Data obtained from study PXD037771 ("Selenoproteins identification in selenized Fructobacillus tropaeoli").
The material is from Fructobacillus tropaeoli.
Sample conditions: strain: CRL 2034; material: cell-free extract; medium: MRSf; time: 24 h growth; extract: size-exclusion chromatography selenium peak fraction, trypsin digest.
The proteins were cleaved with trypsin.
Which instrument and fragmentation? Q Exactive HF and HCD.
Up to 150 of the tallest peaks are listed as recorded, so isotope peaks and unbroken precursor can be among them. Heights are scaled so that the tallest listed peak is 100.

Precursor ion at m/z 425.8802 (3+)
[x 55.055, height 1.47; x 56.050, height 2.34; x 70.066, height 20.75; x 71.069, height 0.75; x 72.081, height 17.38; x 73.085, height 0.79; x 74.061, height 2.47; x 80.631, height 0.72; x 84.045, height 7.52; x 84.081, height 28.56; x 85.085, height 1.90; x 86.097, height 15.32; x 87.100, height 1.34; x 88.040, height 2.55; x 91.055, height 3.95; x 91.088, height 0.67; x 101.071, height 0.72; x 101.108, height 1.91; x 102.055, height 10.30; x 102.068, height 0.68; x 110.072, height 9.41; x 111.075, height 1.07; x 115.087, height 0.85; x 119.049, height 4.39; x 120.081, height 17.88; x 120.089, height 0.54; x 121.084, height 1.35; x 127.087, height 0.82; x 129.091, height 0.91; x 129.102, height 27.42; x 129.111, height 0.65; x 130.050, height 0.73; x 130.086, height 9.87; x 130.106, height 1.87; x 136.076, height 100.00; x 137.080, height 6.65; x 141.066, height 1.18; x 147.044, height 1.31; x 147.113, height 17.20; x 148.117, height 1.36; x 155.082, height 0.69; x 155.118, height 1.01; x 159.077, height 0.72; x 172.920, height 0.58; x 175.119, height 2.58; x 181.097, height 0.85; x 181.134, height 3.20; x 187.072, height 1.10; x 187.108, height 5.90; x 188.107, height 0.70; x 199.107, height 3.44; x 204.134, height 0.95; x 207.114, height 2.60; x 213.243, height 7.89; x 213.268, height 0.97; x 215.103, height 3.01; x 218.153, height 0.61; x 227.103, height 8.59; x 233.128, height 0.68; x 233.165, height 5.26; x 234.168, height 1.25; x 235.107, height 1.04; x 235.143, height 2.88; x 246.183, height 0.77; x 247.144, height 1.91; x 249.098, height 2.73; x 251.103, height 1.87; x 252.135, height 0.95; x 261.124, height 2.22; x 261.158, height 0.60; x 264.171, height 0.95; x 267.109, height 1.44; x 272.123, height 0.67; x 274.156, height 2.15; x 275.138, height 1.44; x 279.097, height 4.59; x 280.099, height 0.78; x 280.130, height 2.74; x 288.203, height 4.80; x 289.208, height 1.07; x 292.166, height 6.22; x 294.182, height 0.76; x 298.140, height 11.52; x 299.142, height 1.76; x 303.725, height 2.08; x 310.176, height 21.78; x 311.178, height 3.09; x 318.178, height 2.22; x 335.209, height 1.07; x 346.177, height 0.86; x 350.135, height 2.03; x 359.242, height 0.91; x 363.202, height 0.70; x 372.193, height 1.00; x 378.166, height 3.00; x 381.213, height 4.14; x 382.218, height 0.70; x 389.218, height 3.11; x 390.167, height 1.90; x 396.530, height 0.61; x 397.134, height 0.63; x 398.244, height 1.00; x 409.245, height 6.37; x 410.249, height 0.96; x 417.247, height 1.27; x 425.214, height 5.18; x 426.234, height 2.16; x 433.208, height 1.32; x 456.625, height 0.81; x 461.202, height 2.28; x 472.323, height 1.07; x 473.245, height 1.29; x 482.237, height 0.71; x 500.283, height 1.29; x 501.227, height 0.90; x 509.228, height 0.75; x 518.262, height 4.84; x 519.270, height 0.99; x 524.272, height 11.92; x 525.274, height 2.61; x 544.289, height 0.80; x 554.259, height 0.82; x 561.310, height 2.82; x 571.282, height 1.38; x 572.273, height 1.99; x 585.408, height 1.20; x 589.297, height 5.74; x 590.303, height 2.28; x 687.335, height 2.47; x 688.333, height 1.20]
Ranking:
- KYPEAYDVYK - secure, 99%
PTMs: none
Theoretical neutral mass: 1274.6183 Da
Matched intensity: 72%
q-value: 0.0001
Protein: Broad specificity phosphatase PhoE (PhoE) (FTRO_0012160, A0A3F3GWN5)
Taxon: Fructobacillus tropaeoli
Precursor neutral mass: 1274.619 Da
Residues whose order the peaks leave open: K1-Y2
Assigned peaks: 70.066 Imm-P, 71.069 Imm-P isotope, 72.081 Imm-V, 73.085 Imm-V isotope, 74.061 y1(2+), 84.045 Imm-E-H2O, 84.081 Imm-K-NH3, 85.085 Imm-K-NH3 isotope, 88.040 Imm-D, 101.108 a1, 102.055 Imm-E, 129.102 y1-H2O, 130.086 y1-NH3, 136.076 Imm-Y, 137.080 Imm-Y isotope, 147.113 y1, 148.117 y1 isotope, 187.108 int DV-CO, 199.107 int PE-CO, 207.114 int AY-CO, 215.103 int DV, 227.103 int PE, 233.128 int YP-CO, 235.107 int AY, 251.103 int YD-CO, 261.124 int YP, 264.171 a2, 274.156 b2-H2O, 275.138 b2-NH3, 279.097 int YD, 280.099 int YD isotope, 280.130 int PEA-H2O, 292.166 b2, 298.140 int PEA, 299.142 int PEA isotope, 310.176 y2, 311.178 y2 isotope, 350.135 int AYD, 372.193 b3-NH3, 378.166 int YDV, 389.218 b3, 390.167 int YPE, 409.245 y3, 410.249 y3 isotope, 461.202 int YPEA, 518.262 b4, 519.270 b4 isotope, 524.272 y4, 525.274 y4 isotope, 571.282 b5-H2O, 572.273 b5-NH3, 589.297 b5, 590.303 b5 isotope, 687.335 y5, 688.333 y5 isotope